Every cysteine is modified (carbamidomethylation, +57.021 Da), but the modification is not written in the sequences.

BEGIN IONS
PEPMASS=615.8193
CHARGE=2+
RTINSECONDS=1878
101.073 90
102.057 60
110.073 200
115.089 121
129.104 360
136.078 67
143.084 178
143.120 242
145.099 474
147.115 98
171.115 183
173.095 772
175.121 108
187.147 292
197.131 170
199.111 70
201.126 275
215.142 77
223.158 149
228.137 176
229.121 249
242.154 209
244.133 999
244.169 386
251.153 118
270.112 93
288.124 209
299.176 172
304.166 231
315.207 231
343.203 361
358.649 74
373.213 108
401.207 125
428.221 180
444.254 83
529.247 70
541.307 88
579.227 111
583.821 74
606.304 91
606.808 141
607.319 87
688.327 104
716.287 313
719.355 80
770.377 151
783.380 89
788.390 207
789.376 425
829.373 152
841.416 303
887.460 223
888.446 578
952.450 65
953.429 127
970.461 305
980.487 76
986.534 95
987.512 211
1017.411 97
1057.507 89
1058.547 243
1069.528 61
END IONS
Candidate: TAAVVTEDAQ[Deamidated]PK [99%]
Formula: C52H87N13O21; Mass error: +8.2 ppm; Matched intensity: 55%; Stretches of unproven order: T1-A2, E7-D8
Fragment ions:
  102.057 imm E
  115.089 internal-AA-CO
  129.104 y1-H2O
  143.084 internal-AA
  143.120 internal-AV-CO
  145.099 a2
  147.115 y1
  171.115 internal-AV
  173.095 b2
  201.126 internal-VT
  242.154 internal-AAV
  244.133 b3
  244.169 y2
  315.207 a4
  343.203 b4
  373.213 y3
  444.254 y4
  688.327 y6
  789.376 y7
  888.446 y8
  970.461 b10-NH3
  987.512 y9
  1058.547 y10

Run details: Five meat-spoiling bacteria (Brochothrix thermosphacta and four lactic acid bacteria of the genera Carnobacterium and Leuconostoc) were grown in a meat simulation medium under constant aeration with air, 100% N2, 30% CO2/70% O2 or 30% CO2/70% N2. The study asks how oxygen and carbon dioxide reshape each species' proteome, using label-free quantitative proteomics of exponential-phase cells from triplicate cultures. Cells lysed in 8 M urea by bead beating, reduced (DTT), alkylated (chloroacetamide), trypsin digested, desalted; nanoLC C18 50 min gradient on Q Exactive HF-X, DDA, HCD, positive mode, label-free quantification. Recorded for this sample: material: bacterial cells; medium: meat simulation medium; time: exponential growth phase. The protease used was trypsin. Spectra from Q Exactive HF-X, fragmentation method HCD.